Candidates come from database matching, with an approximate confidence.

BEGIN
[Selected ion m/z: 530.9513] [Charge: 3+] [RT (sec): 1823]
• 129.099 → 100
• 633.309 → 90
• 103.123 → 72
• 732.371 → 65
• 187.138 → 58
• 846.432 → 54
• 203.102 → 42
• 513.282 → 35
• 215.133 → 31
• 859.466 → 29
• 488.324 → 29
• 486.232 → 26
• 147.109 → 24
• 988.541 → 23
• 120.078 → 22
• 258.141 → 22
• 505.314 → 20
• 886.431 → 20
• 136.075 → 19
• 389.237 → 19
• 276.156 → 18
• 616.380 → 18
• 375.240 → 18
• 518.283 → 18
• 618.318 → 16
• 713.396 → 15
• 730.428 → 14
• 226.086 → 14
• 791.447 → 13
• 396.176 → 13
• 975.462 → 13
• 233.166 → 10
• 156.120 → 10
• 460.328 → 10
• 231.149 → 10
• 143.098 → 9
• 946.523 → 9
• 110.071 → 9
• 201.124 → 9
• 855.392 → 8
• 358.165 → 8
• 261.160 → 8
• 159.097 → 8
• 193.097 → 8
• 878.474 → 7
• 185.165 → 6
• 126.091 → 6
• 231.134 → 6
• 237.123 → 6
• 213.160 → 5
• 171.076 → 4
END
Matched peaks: 276.156 y2 +EK; 389.237 y3 +I; 518.283 y4 +E; 633.309 y5 +D; 732.371 y6 +V; 975.462 y8 +NE; 375.240 b3 +KVF; 488.324 b4 +L; 616.380 b5 +Q; 730.428 b6 +N; 859.466 b7 +E; 258.141 y2-H2O; 713.396 b6-NH3; 460.328 a4; 120.078 imm(F)
Peptide candidates:
1) KVFLQNEVDEIEK [confident]
PTMs: none; Monoisotopic mass: 1589.8301 Da; Mass error: +1.2 ppm; Matched intensity: 35%; Backbone bonds with an ion: 9 of 12; Measured neutral mass: 1589.832 Da; Residues whose order the peaks leave open: K1-F3, E12-K13

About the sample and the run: Cleavage enzyme: trypsin.